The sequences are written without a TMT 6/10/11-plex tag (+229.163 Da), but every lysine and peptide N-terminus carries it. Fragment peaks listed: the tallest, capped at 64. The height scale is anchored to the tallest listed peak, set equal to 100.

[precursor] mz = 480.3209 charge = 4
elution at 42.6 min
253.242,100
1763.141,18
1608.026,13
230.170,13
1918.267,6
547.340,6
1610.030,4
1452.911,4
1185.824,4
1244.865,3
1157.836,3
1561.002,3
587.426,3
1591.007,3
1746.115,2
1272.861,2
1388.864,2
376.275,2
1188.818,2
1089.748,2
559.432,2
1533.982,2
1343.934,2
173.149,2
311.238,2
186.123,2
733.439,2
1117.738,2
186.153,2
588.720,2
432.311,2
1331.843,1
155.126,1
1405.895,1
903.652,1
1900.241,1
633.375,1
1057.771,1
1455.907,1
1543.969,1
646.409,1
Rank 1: KIKQSVGNK
Match confidence: high
Molecular formula: C75[13C]16H160N18[15N]4O21; Precursor error: -0.1 ppm; Bonds covered: 6 of 8; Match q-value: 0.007; Organism: Homo sapiens; Observed mass: 1917.254 Da
Labelled peaks:
253.242,100 none
1763.141,18 none
1608.026,13 none
230.170,13 cleaved tag
1918.267,6 precursor
547.340,6 y3
1610.030,4 none
1452.911,4 none
1185.824,4 b4
1244.865,3 a5
1157.836,3 a4
1561.002,3 none
587.426,3 b1
1591.007,3 none
1746.115,2 none
1272.861,2 b5
1388.864,2 none
376.275,2 y1
1188.818,2 none
1089.748,2 none
559.432,2 a1
1533.982,2 none
1343.934,2 none
173.149,2 none
311.238,2 none
186.123,2 none
733.439,2 y5
1117.738,2 none
186.153,2 none
588.720,2 none
432.311,2 none
1331.843,1 y8
155.126,1 none
1405.895,1 none
903.652,1 none
1900.241,1 none
633.375,1 none
1057.771,1 b3
1455.907,1 none
1543.969,1 none
646.409,1 y4

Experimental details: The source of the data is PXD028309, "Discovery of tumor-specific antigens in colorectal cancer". Sample species: Homo sapiens. The sample: material: colon tissue (tumor and matched normal adjacent tissue); clinical group: colorectal cancer patient; extract: MHC class I immunoprecipitation (W6/32); tmt channels: normal adjacent tissue (126) and tumor (127N). Proteins were proteolysed with trypsin. Instrument | Orbitrap Exploris 480.